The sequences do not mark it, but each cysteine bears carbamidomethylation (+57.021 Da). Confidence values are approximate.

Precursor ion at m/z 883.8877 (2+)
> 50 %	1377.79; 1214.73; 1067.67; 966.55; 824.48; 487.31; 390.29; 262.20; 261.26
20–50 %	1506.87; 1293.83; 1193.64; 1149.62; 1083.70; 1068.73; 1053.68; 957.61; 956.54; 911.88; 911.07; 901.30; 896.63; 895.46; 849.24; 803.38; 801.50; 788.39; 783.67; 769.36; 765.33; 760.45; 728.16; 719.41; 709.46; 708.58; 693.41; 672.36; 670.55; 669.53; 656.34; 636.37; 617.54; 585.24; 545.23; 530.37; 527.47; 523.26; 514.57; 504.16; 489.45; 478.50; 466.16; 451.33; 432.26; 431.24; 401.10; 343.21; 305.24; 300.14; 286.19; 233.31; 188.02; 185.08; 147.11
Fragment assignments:
mz,ion
1377.79,y12
966.55,y9
390.29,b3
261.26,b2
1067.67,y10
1214.73,y11
824.48,y7
895.46,y8
709.46,y6
1068.73,y10+i
801.50,b6
523.26,y4
1506.87,y13
233.31,a2
343.21,y3-NH3
Peptide: M(+15.99)LEYFTAADADYGQR
Probability: 0.99
Lower-ranked matches: -
Monoisotopic mass: 1765.7618 Da; Bonds covered: 9 of 14; Protein match: Catalase (katA, Q59337); Neutral mass: 1765.761 Da

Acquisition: The proteins were cleaved with trypsin. Fragmentation type: HCD. Fragment tolerance: 0.5 m/z.